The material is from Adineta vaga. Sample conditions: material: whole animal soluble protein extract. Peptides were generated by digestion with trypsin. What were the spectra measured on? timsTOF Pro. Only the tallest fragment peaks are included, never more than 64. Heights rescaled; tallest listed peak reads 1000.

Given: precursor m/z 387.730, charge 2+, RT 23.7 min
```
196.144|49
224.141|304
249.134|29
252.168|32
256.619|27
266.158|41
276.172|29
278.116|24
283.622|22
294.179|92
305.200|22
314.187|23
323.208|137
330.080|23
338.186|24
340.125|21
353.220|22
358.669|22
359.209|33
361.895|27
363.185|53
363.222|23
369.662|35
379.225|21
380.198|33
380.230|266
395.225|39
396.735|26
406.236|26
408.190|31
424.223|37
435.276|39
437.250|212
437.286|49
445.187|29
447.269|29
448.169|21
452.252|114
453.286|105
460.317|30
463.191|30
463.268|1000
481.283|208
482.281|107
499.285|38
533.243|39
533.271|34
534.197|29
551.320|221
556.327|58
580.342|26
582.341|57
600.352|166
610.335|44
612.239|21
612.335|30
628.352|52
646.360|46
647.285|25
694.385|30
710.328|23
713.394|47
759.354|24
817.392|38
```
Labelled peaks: no assignments
Assignment: unassigned